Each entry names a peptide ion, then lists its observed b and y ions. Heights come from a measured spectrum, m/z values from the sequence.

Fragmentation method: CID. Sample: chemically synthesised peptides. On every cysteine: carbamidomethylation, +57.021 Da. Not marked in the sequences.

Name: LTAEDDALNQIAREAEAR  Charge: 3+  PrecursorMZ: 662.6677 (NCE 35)
215.14 : 30 (b2)
246.16 : 20 (y2)
401.71 : 10 (y7(2+))
415.22 : 10 (b4)
458.25 : 10 (y8(2+))
522.28 : 10 (y9(2+))
530.25 : 10 (b5)
579.30 : 60 (y10(2+))
635.85 : 60 (y11(2+))
645.27 : 20 (b6)
671.37 : 50 (y12(2+))
728.88 : 80 (y13(2+))
786.39 : 110 (y14(2+))
850.91 : 210 (y15(2+))
886.43 : 999 (y16(2+))
936.96 : 160 (y17(2+))
943.44 : 40 (b9)

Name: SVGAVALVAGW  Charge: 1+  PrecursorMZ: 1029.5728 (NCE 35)
485.27 : 48 (b6)
545.31 : 95 (y5)
598.36 : 333 (b7)
616.35 : 143 (y6)
697.42 : 491 (b8)
715.41 : 48 (y7)
768.46 : 571 (b9)
825.48 : 999 (b10)
843.47 : 143 (y9)

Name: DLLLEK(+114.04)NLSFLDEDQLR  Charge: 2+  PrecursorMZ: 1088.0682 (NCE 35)
342.20 : 60 (b3)
416.26 : 180 (y3)
455.29 : 40 (b4)
531.29 : 160 (y4)
584.33 : 60 (b5)
660.33 : 330 (y5)
758.41 : 20 (b12(2+))
775.36 : 589 (y6)
796.41 : 100 (y12(2+))
826.47 : 130 (b6)
860.93 : 80 (y13(2+))
888.44 : 539 (y7)
917.47 : 200 (y14(2+))
940.51 : 70 (b7)
944.47 : 10 (b15(2+))
974.01 : 140 (y15(2+))
1035.51 : 569 (y8)
1053.59 : 270 (b8)
1122.54 : 999 (y9)
1140.63 : 100 (b9)
1235.63 : 290 (y10)
1287.69 : 120 (b10)
1349.67 : 490 (y11)
1400.78 : 140 (b11)
1515.81 : 110 (b12)
1591.81 : 200 (y12)
1644.85 : 40 (b13)
1720.85 : 90 (y13)
1759.87 : 70 (b14)
1833.93 : 20 (y14)
1887.93 : 20 (b15)

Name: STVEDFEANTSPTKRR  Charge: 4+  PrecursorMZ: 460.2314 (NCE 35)
187.46 : 20 (y4(3+))
189.09 : 50 (b2)
320.52 : 20 (y8(3+))
344.20 : 110 (y9(3+))
372.73 : 50 (y6(2+))
387.21 : 40 (y10(3+))
417.20 : 20 (b4)
423.25 : 80 (y7(2+))
436.23 : 30 (y11(3+))
474.58 : 20 (y12(3+))
480.27 : 290 (y8(2+))
515.79 : 380 (y9(2+))
517.59 : 130 (y13(3+))
532.22 : 30 (b5)
550.61 : 999 (y14(3+))
580.31 : 70 (y10(2+))
584.30 : 30 (y15(3+))
679.29 : 30 (b6)
711.36 : 50 (y12(2+))
775.88 : 10 (y13(2+))
808.34 : 30 (b7)

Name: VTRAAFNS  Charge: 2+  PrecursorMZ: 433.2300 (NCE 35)
201.12 : 80 (b2)
220.09 : 160 (y2)
323.69 : 50 (b6(2+))
333.17 : 20 (y6(2+))
357.22 : 140 (b3)
367.16 : 420 (y3)
380.71 : 999 (b7(2+))
383.70 : 70 (y7(2+))
428.26 : 20 (b4)
438.20 : 10 (y4)
499.30 : 539 (b5)
509.24 : 130 (y5)
646.37 : 609 (b6)
665.34 : 160 (y6)
760.41 : 250 (b7)
766.38 : 70 (y7)

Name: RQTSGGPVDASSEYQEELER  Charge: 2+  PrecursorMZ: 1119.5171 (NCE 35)
417.25 : 30 (y3)
546.29 : 50 (y4)
587.29 : 10 (b6)
783.41 : 30 (b8)
803.39 : 10 (y6)
826.38 : 40 (y14(2+))
898.44 : 879 (b9)
966.45 : 130 (y7)
969.47 : 30 (b10)
1056.51 : 30 (b11)
1095.50 : 30 (y8)
1182.53 : 20 (y9)
1269.56 : 30 (y10)
1272.58 : 100 (b13)
1340.60 : 999 (y11)
1435.64 : 30 (b14)
1455.62 : 40 (y12)
1563.70 : 20 (b15)
1651.74 : 30 (y14)
1692.75 : 60 (b16)
1708.77 : 20 (y15)
1765.79 : 20 (y16)
1821.79 : 50 (b17)
1852.82 : 10 (y17)
1934.87 : 10 (b18)
1953.87 : 20 (y18)

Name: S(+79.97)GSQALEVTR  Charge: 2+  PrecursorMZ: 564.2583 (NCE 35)
175.12 : 40 (y1)
225.03 : 30 (b2)
276.17 : 260 (y2)
312.06 : 50 (b3)
344.70 : 10 (y6(2+))
375.24 : 330 (y3)
408.73 : 50 (y7(2+))
440.12 : 80 (b4)
452.25 : 50 (y8(2+))
480.76 : 20 (y9(2+))
504.28 : 539 (y4)
511.15 : 999 (b5)
617.36 : 370 (y5)
624.24 : 160 (b6)
688.40 : 290 (y6)
753.28 : 120 (b7)
816.46 : 170 (y7)
852.35 : 90 (b8)
953.40 : 40 (b9)